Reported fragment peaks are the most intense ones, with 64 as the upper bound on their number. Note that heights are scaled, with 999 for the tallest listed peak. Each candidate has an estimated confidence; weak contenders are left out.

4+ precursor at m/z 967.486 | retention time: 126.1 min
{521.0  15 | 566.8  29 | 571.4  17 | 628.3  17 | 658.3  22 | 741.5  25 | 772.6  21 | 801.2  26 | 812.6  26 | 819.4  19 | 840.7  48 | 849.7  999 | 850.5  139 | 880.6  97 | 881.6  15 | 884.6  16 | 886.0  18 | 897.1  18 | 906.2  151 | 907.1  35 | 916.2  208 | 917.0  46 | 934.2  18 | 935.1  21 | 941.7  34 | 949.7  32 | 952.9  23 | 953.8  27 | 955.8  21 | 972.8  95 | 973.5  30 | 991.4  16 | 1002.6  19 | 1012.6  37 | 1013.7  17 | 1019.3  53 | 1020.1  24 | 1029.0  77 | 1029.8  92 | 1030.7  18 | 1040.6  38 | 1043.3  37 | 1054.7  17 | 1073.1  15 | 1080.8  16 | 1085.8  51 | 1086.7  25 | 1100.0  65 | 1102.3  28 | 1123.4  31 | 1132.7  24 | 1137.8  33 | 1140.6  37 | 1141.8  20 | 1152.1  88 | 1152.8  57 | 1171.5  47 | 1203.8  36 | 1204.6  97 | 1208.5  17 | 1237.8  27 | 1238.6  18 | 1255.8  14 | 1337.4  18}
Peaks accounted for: y9 at 1040.6 | y16(2+) at 849.7 | y17(2+) at 906.2 | b7 at 741.5 | b8 at 812.6 | b9 at 941.7 | b10 at 1012.6 | b11 at 1140.6 | b12 at 1237.8 | b16(2+) at 880.6 | b17(2+) at 916.2 | b18(2+) at 972.8 | b19(2+) at 1029.0 | b20(2+) at 1085.8 | b10 isotope at 1013.7 | b11 isotope at 1141.8
Peptide candidates:
#1 (cam)-VTVDVGIAEAKPEDYDALLIPGGFSPDHLRGDTEGR, probability 0.50
#2 VTVD(cam)VGIAEAKPEDYDALLIPGGFSPDHLRGDTEGR, probability 0.10
Localization is not certain.
Measured neutral mass: 3865.915 Da

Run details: Sample: Staphylococcus aureus subsp. aureus str. Newman. The peptides result from digestion with trypsin. Spectra were acquired by CID fragmentation. Fragment m/z values are accurate only to about 0.5.